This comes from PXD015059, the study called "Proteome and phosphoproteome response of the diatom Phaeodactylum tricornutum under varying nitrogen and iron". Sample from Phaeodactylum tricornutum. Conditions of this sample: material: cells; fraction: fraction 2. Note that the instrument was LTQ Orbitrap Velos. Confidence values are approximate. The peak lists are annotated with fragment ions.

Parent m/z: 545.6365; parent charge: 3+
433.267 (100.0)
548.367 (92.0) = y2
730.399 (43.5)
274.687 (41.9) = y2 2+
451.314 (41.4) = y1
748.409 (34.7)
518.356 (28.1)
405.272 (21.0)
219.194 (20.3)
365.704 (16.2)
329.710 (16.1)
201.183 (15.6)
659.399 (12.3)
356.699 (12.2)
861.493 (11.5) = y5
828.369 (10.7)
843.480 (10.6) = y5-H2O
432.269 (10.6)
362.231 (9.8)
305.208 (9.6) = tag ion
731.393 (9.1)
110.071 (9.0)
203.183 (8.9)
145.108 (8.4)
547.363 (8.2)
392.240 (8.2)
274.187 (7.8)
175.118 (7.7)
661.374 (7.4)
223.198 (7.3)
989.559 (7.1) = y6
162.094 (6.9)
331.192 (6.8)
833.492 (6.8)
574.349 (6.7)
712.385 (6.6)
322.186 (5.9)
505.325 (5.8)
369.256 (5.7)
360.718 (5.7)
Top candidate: (itraq8)-PEDQP(ox)SP(ox)PK(itraq8)
Estimated probability: 85%
Other contenders: none of these - 15%
Modified residues: an iTRAQ 8-plex tag on the N-terminus, oxidation on P5, oxidation on P7 and an iTRAQ 8-plex tag on K9
Share of listed intensity explained: 30%
Order not fixed by the main ion series: P1-D3, P5-P7